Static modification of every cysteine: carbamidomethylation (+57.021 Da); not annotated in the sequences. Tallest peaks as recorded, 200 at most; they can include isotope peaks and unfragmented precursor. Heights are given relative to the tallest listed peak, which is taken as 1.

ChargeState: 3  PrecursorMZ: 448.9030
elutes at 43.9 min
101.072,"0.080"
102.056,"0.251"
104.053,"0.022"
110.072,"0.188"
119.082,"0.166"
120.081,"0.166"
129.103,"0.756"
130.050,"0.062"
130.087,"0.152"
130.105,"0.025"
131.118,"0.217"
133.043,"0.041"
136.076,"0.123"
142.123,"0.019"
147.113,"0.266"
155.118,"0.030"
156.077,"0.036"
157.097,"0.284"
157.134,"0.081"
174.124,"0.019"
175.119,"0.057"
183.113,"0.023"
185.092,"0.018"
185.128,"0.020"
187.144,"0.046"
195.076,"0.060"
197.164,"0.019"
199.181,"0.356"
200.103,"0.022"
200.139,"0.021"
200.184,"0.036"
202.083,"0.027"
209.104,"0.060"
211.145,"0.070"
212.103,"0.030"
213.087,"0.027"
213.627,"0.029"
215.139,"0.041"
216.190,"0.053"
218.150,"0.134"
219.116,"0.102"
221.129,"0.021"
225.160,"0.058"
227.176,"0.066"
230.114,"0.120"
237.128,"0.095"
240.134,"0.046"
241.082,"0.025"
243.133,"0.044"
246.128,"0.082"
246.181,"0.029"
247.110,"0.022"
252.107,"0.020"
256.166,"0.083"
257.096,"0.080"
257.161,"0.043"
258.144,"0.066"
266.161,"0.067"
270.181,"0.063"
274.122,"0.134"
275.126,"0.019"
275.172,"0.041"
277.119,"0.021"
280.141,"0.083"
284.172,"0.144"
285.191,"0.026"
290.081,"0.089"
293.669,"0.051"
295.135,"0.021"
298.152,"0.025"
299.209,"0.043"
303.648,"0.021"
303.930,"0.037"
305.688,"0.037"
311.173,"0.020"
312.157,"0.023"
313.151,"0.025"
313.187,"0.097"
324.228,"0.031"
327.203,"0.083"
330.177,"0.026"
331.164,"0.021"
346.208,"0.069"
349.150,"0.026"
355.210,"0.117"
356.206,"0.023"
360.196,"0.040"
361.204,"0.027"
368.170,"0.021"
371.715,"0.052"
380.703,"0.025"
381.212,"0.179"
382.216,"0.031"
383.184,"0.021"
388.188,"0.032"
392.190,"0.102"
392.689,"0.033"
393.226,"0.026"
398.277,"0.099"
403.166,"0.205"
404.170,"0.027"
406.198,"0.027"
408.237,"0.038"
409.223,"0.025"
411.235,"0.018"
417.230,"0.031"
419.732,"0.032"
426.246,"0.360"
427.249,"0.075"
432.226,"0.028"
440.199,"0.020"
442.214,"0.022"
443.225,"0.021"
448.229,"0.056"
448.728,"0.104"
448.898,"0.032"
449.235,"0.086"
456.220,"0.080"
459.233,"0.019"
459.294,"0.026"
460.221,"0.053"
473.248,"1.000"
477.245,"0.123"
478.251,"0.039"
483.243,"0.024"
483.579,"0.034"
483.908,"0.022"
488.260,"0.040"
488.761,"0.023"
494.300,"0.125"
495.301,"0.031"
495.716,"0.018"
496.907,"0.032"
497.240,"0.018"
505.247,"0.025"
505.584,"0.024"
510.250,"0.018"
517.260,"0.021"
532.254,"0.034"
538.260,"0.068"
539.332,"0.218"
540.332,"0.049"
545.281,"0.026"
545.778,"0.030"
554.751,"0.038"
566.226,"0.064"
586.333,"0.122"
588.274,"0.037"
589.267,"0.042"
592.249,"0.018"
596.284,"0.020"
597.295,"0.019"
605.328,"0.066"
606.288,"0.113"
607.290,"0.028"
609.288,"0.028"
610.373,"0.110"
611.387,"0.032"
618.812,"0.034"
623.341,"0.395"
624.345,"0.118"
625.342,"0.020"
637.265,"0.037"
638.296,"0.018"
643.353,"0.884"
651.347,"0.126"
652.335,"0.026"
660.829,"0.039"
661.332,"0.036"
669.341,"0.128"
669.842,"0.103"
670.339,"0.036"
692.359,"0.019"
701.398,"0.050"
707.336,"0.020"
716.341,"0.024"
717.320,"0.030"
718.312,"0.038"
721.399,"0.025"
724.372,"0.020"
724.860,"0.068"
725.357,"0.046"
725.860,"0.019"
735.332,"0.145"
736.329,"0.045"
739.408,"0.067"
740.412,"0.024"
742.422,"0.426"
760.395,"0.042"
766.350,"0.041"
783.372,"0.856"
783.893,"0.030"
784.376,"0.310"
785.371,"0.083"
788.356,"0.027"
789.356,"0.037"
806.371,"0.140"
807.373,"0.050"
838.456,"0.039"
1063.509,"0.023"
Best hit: KSNFEEALAAHK, probability 99%
Modified residues: none | Mass error: +2.8 ppm | Backbone bonds with an ion: 9 of 11 | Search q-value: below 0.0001 | Taxon: Mus musculus | Measured neutral mass: 1343.687 Da | Stretches of unproven order: K1-N3
Fragment annotation: imm(E) 102.056, imm(H) 110.072, imm(F) 120.081, y1-H2O+ 129.103, y1-NH3+ 130.087, y1-H2O+ isotope 130.105, y1+ 147.113, y4++ 213.627, y2-H2O+ 266.161, y2+ 284.172, b5-NH3++ 295.135, b5++ 303.648, y6++ 305.688, b3-NH3+ 313.151, b3+ 330.177, y3+ 355.210, b6++ 368.170, y4-H2O+ 408.237, y4-NH3+ 409.223, y4+ 426.246, y4+ isotope 427.249, precursor-NH3+++ 443.225, b4-H2O+ 459.233, b4-NH3+ 460.221, b4+ 477.245, b4+ isotope 478.251, y5+ 539.332, y5+ isotope 540.332, b5-H2O+ 588.274, b5-NH3+ 589.267, b5+ 606.288, b5+ isotope 607.290, y6+ 610.373, a6+ 707.336, b6-H2O+ 717.320, b6-NH3+ 718.312, y7-H2O+ 721.399, b6+ 735.332, y7+ 739.408, y7+ isotope 740.412, b7-H2O+ 788.356, b7+ 806.371, b7+ isotope 807.373
Likely co-fragmented peptide: LCELYAK, charge 2, m/z 448.73; its peaks: y2+ 218.150, b2+ 274.122, y3+ 381.212, b3+ 403.166, y4+ 494.300, y5+ 623.341, y6+ 783.372

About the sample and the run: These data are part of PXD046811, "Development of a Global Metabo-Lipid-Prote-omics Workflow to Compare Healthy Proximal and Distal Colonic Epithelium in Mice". The sample was taken from Mus musculus. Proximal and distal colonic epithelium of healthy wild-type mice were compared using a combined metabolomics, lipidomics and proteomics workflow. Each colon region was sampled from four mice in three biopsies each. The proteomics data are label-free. The sample: genotype: wild type; health: healthy. Proteins were subjected to digestion with trypsin. Tandem mass spectra were obtained on Q Exactive HF-X by means of HCD fragmentation.